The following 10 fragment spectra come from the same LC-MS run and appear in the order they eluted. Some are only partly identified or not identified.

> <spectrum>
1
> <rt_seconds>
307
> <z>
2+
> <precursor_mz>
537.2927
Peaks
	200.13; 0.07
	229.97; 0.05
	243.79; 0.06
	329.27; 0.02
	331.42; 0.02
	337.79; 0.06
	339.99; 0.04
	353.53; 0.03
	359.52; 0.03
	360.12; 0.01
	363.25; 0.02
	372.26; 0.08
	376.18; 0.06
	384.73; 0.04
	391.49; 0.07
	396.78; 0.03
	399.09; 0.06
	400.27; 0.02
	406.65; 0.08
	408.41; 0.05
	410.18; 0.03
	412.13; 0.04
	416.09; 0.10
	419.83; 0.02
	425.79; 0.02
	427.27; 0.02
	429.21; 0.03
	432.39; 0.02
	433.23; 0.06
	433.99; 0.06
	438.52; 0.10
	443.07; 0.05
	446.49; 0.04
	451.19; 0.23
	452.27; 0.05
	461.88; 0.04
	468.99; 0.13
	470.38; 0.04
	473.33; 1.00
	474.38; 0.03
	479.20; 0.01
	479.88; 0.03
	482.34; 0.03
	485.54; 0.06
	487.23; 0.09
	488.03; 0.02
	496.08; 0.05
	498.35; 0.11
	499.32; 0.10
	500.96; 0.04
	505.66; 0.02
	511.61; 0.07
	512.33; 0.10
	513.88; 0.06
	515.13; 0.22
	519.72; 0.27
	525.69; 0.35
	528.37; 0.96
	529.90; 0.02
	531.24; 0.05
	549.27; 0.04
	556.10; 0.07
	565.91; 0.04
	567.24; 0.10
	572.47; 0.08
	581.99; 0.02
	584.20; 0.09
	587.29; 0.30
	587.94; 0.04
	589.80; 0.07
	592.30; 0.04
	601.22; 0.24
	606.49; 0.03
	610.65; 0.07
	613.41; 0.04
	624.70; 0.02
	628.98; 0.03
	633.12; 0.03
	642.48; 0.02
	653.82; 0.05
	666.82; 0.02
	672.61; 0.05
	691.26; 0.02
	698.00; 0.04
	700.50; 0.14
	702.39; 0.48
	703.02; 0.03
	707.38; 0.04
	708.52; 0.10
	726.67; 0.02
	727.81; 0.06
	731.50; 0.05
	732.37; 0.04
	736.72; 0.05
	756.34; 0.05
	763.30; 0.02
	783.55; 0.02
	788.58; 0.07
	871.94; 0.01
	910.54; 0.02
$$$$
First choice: ATAQDNPK(tmt)
Probability: 98%
Next best: nothing close
Monoisotopic mass: 1072.5716 Da
Bond coverage: 5 of 7
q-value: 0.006
Residues whose order the peaks leave open: A1-T2, A3-Q4
Peak annotations: 372.26 b4+, 376.18 y1+, 451.19 y6++, 473.33 y2+, 474.38 y2+ M+1, 487.23 b5+, 528.37 prec-H2O++, 584.20 b6-NH3+, 587.29 y3+, 601.22 b6+, 702.39 y4+

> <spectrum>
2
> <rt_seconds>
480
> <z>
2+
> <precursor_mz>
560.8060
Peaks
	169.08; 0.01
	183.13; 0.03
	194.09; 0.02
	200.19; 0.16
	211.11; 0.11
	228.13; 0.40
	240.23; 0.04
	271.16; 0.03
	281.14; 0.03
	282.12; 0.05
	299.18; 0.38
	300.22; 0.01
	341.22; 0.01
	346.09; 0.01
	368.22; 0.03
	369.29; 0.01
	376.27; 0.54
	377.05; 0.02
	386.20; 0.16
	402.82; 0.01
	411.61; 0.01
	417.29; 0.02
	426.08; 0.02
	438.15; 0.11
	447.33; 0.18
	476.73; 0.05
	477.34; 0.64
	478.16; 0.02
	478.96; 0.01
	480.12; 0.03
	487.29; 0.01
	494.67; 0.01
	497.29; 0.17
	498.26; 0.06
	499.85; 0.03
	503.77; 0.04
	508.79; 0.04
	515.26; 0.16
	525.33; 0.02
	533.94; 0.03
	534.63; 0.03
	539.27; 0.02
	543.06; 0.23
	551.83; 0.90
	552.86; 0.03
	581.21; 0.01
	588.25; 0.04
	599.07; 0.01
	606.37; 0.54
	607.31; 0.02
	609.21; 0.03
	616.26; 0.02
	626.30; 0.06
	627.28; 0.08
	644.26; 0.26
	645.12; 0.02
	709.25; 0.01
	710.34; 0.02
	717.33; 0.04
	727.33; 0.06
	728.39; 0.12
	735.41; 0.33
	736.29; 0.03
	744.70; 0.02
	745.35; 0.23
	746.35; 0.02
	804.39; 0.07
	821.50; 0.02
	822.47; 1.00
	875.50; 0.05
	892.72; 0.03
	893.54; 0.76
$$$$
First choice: NLASEETK(tmt)
Probability: 99%
Next best: nothing close
Monoisotopic mass: 1119.5975 Da
Bond coverage: 7 of 7
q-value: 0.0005
Residues whose order the peaks leave open: none
Peak annotations: 200.19 a2+, 211.11 b2-NH3+, 228.13 b2+, 271.16 a3+, 281.14 b3-H2O+, 282.12 b3-NH3+, 299.18 b3+, 376.27 y1+, 386.20 b4+, 438.15 y6-H2O++, 447.33 y6++, 477.34 y2+, 478.16 y2+ M+1, 497.29 b5-H2O+, 503.77 y7++, 515.26 b5+, 551.83 prec-H2O++, 606.37 y3+, 607.31 y3+ M+1, 616.26 a6+, 626.30 b6-H2O+, 627.28 b6-NH3+, 644.26 b6+, 645.12 b6+ M+1, 727.33 b7-H2O+, 728.39 b7-NH3+, 735.41 y4+, 736.29 y4+ M+1, 745.35 b7+, 746.35 b7+ M+1, 804.39 y5-H2O+, 822.47 y5+, 875.50 y6-H2O+, 893.54 y6+

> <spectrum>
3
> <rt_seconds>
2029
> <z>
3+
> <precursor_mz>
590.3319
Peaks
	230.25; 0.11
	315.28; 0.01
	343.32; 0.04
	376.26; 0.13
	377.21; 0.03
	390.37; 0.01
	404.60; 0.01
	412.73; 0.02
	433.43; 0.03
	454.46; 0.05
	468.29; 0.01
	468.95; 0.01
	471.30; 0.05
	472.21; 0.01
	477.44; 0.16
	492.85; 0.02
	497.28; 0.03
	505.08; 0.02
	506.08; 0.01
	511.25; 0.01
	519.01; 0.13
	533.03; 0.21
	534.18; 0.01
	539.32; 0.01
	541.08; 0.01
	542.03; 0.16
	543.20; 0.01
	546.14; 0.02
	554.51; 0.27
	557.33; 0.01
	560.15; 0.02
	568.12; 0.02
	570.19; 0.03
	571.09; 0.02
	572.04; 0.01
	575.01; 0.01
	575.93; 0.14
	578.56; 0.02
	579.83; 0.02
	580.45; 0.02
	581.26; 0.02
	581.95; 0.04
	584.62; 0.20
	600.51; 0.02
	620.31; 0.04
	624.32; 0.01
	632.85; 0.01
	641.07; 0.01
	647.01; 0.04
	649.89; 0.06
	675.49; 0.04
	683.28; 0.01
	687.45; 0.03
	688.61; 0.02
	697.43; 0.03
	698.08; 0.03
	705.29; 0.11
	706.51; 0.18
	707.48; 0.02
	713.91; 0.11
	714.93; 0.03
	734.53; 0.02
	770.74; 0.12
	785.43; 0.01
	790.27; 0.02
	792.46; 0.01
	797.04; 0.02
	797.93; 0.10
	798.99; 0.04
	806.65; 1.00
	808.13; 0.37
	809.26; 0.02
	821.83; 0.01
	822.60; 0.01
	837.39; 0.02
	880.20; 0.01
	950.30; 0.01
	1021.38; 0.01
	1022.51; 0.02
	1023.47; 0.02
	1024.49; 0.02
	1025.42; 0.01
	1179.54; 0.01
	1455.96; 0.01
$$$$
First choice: (tmt)-LQVSQQEDITK(tmt) and a sodium ion in place of a proton (+21.982 Da), position not fixed by the fragments
Probability: 90%
Next best: nothing close
Peak annotations: 343.32 b1+, 376.26 y1+, 377.21 y1+ M+1, 471.30 b2+, 472.21 b2+ M+1, 477.44 y2+, 533.03 b7++, 570.19 b3+, 581.26 b8-H2O++, 584.62 prec-H2O+++, 647.01 b9++, 649.89 y9++, 687.45 y4-H2O+, 697.43 b10++, 705.29 y4+, 713.91 y10++

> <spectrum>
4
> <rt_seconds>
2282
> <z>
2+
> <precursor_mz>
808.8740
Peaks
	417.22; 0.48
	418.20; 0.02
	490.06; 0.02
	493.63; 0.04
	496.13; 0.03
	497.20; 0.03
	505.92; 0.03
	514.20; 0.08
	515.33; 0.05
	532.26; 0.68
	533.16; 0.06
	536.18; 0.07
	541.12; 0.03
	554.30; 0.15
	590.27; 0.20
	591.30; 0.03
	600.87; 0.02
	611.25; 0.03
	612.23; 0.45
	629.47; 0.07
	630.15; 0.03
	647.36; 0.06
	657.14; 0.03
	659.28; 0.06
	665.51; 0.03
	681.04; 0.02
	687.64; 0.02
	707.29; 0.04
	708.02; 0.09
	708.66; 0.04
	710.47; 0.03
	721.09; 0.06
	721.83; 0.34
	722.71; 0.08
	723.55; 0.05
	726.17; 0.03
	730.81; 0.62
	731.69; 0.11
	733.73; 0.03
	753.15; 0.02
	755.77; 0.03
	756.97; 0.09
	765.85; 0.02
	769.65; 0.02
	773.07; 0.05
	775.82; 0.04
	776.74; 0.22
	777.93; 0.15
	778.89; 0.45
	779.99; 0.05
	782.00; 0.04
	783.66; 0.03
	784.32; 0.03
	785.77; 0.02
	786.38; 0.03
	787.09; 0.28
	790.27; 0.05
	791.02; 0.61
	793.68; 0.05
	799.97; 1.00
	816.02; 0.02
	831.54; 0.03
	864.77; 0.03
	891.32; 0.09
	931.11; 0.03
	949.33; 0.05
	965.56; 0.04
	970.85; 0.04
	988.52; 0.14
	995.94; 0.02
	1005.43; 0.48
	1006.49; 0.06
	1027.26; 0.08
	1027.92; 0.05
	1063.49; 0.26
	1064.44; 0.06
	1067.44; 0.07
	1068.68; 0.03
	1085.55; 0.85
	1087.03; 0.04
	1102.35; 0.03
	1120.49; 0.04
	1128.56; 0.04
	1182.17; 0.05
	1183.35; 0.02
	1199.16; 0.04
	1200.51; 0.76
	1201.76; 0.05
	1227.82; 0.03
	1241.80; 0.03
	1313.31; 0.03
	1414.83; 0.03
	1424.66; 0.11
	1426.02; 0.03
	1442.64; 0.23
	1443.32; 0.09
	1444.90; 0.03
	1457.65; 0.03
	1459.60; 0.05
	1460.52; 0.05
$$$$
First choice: no confident match

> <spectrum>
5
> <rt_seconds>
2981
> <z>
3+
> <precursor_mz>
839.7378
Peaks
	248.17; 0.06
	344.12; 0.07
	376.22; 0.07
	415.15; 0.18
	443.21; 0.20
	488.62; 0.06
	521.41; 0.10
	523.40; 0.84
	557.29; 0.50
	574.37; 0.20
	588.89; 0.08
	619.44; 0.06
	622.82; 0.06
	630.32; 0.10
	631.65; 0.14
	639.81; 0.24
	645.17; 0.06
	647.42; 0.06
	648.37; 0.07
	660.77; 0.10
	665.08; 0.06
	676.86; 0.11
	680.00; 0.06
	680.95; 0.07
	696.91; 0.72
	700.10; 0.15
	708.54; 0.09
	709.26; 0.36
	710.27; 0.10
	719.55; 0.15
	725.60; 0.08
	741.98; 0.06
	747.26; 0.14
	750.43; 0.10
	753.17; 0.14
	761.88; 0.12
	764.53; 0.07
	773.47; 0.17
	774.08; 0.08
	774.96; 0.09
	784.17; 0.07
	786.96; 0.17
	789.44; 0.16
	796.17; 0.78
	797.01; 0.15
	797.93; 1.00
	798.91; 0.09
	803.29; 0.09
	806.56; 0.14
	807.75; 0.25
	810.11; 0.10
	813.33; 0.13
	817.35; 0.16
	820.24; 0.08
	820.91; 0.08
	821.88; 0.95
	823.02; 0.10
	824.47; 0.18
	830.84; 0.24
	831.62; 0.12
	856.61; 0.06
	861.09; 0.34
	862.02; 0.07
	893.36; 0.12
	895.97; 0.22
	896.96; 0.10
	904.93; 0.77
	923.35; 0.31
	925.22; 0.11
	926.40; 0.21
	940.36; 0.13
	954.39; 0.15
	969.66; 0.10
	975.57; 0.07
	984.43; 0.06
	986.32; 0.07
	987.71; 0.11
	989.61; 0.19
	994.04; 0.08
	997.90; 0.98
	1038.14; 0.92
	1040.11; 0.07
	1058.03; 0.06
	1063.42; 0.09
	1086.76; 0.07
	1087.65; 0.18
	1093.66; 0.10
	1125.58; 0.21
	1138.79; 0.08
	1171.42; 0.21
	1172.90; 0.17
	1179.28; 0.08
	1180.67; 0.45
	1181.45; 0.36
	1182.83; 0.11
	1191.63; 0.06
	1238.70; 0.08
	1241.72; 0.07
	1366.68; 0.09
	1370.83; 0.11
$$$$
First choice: (tmt)-NVPQEESLEDSDVDADFK(tmt) + a sodium ion in place of a proton (+21.982 Da) (site open)
Probability: 90%
Next best: nothing close
Peak annotations: 344.12 b1+, 376.22 y1+, 415.15 a2+, 443.21 b2+, 523.40 y2+, 619.44 b9-H2O++, 622.82 y9-H2O++, 631.65 y9++, 696.91 b10++, 709.26 y4+, 710.27 y4+ M+1, 753.17 y11++, 796.17 y12++, 797.93 b12++, 824.47 y5+, 861.09 y13++, 895.97 b14-H2O++, 904.93 b14++, 923.35 y6+, 925.22 y14++, 926.40 b6+, 940.36 b15++, 989.61 y15++, 997.90 b16++, 1038.14 y16++, 1087.65 y17++, 1125.58 y8+

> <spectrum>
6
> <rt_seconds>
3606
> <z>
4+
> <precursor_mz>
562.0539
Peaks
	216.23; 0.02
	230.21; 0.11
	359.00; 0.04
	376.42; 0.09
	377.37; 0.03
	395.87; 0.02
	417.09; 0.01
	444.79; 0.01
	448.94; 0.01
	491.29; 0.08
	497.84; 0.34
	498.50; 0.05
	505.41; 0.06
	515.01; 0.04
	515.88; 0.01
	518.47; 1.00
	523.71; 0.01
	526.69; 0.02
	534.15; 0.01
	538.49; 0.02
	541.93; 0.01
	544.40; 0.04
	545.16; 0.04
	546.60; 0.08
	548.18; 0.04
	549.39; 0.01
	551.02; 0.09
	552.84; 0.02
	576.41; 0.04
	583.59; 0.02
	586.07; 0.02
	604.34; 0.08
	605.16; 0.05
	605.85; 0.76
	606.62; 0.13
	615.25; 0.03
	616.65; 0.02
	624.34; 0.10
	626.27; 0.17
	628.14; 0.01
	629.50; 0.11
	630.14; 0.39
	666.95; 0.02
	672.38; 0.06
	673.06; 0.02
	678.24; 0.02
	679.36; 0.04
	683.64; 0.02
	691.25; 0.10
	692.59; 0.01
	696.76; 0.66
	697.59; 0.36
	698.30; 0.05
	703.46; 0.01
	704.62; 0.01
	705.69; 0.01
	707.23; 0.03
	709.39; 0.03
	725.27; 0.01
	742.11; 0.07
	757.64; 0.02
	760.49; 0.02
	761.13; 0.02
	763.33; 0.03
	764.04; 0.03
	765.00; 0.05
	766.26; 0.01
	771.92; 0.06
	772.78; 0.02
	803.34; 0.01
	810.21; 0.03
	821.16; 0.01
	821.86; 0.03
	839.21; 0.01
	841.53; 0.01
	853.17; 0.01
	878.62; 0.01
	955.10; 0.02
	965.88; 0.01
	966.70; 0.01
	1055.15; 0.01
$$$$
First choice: no reliable match

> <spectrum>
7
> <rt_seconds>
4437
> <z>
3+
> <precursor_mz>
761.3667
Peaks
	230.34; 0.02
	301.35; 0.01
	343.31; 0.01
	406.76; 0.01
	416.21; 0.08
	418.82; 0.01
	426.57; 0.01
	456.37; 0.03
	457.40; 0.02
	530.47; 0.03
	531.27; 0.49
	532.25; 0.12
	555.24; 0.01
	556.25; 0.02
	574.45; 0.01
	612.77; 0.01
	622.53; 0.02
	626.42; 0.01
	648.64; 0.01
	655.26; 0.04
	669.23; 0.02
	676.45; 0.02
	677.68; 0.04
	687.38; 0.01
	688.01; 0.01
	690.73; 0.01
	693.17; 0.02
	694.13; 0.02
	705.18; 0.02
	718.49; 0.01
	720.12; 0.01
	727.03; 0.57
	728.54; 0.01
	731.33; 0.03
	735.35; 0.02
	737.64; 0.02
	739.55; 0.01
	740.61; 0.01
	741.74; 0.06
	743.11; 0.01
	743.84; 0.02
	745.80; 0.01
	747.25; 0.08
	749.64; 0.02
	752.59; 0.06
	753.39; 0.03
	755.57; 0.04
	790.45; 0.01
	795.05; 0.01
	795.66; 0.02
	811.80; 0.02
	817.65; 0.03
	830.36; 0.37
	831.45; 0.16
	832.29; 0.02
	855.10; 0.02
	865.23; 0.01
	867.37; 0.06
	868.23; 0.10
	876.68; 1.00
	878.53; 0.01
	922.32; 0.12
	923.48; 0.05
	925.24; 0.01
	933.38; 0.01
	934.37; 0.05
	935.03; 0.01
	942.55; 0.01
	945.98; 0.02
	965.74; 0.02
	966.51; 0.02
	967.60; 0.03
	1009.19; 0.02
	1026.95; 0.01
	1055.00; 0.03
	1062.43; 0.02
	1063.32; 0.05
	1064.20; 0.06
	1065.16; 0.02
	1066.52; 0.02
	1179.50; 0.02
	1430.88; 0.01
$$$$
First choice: (tmt)-ADDPNSIFLIDHAWTC(cam)R + a sodium ion in place of a proton (+21.982 Da) (site open)
Probability: 90%
Next best: nothing close
Peak annotations: 416.21 b2+, 531.27 b3+, 532.25 b3+ M+1, 693.17 y5+, 727.03 b11++, 755.57 prec-H2O+++, 830.36 y6+, 831.45 y6+ M+1, 867.37 y14-H2O++, 868.23 y14-NH3++, 876.68 y14++, 967.60 y7+, 1062.43 y8-H2O+

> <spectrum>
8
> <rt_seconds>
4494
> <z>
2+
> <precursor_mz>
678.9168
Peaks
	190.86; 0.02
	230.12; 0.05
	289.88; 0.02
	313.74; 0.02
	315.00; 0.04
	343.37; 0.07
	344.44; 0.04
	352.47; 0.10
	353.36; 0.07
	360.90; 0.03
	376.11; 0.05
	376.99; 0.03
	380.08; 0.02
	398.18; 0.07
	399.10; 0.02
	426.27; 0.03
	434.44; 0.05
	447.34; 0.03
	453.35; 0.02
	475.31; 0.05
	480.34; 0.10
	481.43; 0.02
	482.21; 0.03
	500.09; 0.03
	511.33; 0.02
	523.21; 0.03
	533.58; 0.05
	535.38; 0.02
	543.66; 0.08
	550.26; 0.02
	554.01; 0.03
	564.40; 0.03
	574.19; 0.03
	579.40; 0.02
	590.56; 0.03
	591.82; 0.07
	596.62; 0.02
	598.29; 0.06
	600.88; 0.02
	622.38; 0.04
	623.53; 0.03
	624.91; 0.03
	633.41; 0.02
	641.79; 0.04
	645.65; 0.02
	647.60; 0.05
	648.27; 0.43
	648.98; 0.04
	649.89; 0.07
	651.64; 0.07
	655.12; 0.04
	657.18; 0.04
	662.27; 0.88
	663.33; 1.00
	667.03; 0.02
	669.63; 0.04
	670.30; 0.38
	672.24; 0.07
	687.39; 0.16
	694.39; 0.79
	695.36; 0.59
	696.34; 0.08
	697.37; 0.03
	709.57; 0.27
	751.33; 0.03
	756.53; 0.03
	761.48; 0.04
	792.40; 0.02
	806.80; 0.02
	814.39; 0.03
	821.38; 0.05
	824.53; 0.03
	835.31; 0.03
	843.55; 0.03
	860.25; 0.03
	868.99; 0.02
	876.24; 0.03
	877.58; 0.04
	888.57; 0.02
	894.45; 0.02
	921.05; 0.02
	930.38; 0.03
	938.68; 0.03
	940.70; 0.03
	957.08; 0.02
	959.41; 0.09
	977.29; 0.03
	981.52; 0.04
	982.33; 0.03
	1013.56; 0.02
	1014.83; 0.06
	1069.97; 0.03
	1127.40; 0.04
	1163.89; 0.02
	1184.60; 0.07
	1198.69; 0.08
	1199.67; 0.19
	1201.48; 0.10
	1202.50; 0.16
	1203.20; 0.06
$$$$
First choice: (tmt)-GFVDLVVK(tmt) with a sodium ion in place of a proton (+21.982 Da); the site is not settled
Probability: 40%
Next best: nothing close
Peak annotations: 475.31 y2+, 687.39 y4+, 824.53 y5+, 981.52 b7+

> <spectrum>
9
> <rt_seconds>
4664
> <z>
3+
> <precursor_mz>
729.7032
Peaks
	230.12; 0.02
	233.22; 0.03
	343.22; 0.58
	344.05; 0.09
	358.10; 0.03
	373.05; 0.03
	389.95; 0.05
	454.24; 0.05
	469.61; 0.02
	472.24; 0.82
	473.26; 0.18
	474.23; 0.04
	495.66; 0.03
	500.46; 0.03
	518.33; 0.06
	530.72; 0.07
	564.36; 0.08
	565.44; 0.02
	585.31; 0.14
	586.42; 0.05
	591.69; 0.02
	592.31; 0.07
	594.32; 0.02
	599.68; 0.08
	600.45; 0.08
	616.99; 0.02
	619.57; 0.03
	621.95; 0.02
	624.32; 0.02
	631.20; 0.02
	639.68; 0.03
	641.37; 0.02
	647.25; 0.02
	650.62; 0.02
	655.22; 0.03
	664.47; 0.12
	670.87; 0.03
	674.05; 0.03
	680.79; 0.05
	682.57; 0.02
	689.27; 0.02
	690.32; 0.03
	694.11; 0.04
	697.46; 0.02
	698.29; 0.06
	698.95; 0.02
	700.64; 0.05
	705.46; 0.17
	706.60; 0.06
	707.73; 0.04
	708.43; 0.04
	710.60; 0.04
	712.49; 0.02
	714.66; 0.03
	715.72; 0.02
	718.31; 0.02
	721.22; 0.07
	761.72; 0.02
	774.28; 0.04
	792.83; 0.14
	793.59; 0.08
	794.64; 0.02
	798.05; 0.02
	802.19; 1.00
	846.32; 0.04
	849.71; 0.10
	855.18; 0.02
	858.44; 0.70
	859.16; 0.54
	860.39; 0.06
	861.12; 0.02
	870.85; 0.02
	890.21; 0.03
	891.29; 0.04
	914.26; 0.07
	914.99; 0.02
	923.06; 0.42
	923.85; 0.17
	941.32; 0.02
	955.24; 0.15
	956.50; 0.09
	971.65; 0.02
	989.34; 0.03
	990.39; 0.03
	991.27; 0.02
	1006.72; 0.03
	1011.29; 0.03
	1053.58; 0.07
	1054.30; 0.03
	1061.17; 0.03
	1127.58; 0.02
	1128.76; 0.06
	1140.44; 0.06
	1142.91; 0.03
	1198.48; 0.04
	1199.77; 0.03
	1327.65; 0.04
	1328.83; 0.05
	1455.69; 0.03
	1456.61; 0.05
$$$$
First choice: (tmt)-QSFLSYN(deam)GAEQFLEPAR
Probability: 95%
Next best: nothing close
Monoisotopic mass: 2186.0847 Da
Bond coverage: 9 of 16
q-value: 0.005
Residues whose order the peaks leave open: Q1-F3, Y6-G8, A9-E10, P15-R17
Peak annotations: 343.22 y3+, 454.24 y4-H2O+, 472.24 y4+, 473.26 y4+ M+1, 530.72 y9++, 564.36 a3+ or b8++, 585.31 y5+, 586.42 y5+ M+1, 592.31 b3+, 664.47 b10++, 698.29 y12++, 705.46 b4+, 706.60 b4+ M+1, 792.83 b12-H2O++, 802.19 b12++, 849.71 b13-H2O++, 858.44 b13++, 923.06 b14++, 1127.58 b8+, 1327.65 b10+, 1455.69 b11+

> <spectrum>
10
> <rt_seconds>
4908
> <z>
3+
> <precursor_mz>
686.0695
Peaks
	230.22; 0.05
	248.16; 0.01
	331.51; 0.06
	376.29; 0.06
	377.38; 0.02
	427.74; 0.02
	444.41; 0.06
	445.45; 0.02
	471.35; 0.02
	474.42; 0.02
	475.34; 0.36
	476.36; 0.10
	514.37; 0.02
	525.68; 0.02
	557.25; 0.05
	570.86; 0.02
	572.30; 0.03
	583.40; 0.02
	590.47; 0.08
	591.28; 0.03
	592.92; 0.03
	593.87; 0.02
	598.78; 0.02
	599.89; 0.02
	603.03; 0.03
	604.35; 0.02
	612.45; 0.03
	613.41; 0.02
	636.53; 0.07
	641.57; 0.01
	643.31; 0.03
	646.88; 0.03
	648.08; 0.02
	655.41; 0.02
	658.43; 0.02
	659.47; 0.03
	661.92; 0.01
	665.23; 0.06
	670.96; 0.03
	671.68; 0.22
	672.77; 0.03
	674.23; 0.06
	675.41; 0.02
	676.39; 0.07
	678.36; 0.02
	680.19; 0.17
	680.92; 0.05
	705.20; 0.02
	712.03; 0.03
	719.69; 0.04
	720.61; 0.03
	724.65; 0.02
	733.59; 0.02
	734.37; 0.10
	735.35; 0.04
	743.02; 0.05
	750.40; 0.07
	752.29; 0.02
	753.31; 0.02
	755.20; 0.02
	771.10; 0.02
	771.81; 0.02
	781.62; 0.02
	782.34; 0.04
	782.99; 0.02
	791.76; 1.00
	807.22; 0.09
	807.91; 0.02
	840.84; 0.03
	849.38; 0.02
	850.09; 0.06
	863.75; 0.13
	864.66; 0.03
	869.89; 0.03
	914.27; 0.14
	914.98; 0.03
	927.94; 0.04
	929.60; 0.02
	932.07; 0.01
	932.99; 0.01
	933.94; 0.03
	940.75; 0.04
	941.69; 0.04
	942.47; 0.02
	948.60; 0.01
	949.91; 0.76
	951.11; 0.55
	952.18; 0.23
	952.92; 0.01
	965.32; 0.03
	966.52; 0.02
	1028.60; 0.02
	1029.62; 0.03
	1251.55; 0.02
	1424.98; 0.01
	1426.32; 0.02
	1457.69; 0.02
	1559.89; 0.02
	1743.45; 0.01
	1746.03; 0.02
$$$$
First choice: (tmt)-TILTLTGVSSLEDVK(tmt) + a sodium ion in place of a proton (+21.982 Da) (site open)
Probability: 90%
Next best: nothing close
Peak annotations: 376.29 y1+, 377.38 y1+ M+1, 444.41 b2+, 445.45 b2+ M+1, 471.35 y6++, 475.34 y2+, 476.36 y2+ M+1, 557.25 b3+, 590.47 y3+, 591.28 y3+ M+1, 643.31 y10++, 680.19 prec-H2O+++, 734.37 b12++, 750.40 y12++, 791.76 b13++, 807.22 y13++, 863.75 y14++, 941.69 y6+

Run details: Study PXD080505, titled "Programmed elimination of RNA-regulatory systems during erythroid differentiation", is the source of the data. The study covers Homo sapiens and Mus musculus. The study asks how the CTLH (GID) ubiquitin ligase complex, directed by YPEL5, eliminates RNA-regulatory proteins during late erythropoiesis. These runs are the 12 basic reversed-phase fractions of one TMT-multiplexed proteomics experiment on sorted blood reticulocytes, apparently comparing mice deficient in UBE2H or MAEA (CTLH pathway components) with controls. Sample conditions: material: sorted blood reticulocytes; method: TMT multiplexed, SPS-MS3 with FAIMS; fraction: BPRP fraction 04. Digest: trypsin. Tandem mass spectra were obtained by CID. Fragment m/z values are accurate only to about 0.5.